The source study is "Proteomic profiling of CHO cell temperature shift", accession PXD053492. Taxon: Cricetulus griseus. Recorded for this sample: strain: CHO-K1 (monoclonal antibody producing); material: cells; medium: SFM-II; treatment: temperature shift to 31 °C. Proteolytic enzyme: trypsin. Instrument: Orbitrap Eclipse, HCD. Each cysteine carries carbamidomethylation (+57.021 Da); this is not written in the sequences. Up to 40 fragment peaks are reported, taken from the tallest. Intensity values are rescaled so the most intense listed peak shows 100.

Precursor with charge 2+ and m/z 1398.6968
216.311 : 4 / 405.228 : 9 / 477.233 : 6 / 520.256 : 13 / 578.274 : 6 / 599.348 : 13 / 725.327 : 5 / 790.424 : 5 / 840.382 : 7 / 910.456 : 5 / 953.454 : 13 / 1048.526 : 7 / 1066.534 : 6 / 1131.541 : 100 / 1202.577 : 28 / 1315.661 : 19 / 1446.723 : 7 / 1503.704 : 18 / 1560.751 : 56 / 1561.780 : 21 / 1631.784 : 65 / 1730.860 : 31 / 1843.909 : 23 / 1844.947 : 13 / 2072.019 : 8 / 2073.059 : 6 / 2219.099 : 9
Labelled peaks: [(405.23, "y3"), (477.23, "internal TLFD"), (520.26, "y4"), (578.27, "b5"), (840.38, "b7"), (953.45, "b8"), (1048.53, "b9-H2O"), (1066.53, "b9"), (1131.54, "y11"), (1202.58, "y12"), (1315.66, "y13"), (1446.72, "y14"), (1503.70, "y15"), (1560.75, "y16"), (1631.78, "y17"), (1730.86, "y18"), (1843.91, "y19"), (2072.02, "y21"), (2073.06, "b21-H2O"), (2219.10, "y22")]
Candidates:
- YAETLFDILVAGGMLAPGGTLADDVMR (prob. 99%)
Modified residues: none
Calculated mass: 2795.3874 Da
Precursor mass error: -3.0 ppm
Intensity explained: 87%
Bond coverage: 14 of 26
Observed mass: 2795.379 Da
Residues the ladder does not order: Y1-L5, P17-D23, V25-R27